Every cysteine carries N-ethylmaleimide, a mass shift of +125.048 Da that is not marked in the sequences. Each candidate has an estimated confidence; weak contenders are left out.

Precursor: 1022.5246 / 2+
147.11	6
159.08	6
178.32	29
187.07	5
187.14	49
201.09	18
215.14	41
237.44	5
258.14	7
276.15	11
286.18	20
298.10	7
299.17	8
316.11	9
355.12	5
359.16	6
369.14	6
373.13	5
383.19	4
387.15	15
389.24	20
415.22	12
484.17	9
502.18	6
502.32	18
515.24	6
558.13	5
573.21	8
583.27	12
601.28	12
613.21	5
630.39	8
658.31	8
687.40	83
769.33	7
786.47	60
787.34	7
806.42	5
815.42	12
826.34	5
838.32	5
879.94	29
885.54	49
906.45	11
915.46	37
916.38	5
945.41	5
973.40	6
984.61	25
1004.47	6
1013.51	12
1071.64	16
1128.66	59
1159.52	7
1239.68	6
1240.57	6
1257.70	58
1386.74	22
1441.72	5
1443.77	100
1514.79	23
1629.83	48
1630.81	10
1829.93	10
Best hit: TIAEN[Deamidated]AGEEGSVVVGQLLEK
Posterior probability: 99%
Modifications: deamidation on N5
Monoisotopic mass: 2043.0372 Da
Precursor error: -1.2 ppm
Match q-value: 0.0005
Precursor neutral mass: 2043.035 Da
Fragment matches:
- 147.11: y(1)
- 159.08: int. N[Deamidated]A-CO
- 187.07: int. N[Deamidated]A
- 187.14: a(2)
- 201.09: int. AE
- 215.14: b(2)
- 258.14: y(2)-H2O
- 276.15: y(2)
- 286.18: b(3)
- 298.10: int. AEN[Deamidated]-H2O
- 299.17: int. GQL
- 316.11: int. AEN[Deamidated]
- 373.13: int. EN[Deamidated]AG
- 387.15: int. AEN[Deamidated]A
- 389.24: y(3)
- 415.22: b(4)
- 502.32: y(4)
- 583.27: b(6)-H2O
- 601.28: b(6)
- 630.39: y(5)
- 658.31: b(7)
- 687.40: y(6)
- 769.33: b(8)-H2O
- 786.47: y(7)
- 787.34: b(8)
- 806.42: y(16)-H2O^2+
- 815.42: y(16)^2+
- 879.94: y(17)^2+
- 885.54: y(8)
- 906.45: y(18)-H2O^2+
- 915.46: y(18)^2+
- 945.41: a(10)
- 973.40: b(10)
- 984.61: y(9)
- 1013.51: parent-H2O^2+
- 1071.64: y(10)
- 1128.66: y(11)
- 1239.68: y(12)-H2O
- 1240.57: b(13)-H2O
- 1257.70: y(12)
- 1386.74: y(13)
- 1443.77: y(14)
- 1514.79: y(15)
- 1629.83: y(16)

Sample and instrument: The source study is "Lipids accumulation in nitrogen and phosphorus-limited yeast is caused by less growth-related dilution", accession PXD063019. The study's record names Yarrowia lipolytica and Rhodotorula toruloides. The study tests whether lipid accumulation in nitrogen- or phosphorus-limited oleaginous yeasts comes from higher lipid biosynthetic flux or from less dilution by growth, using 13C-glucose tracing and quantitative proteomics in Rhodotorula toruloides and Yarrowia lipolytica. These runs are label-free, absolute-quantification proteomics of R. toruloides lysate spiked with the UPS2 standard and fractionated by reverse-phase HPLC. Conditions of this sample: strain: IFO0880; material: cells; method: label-free data-dependent acquisition, Orbitrap Fusion Lumos. Digestion protease: trypsin. Method used for fragmentation: HCD.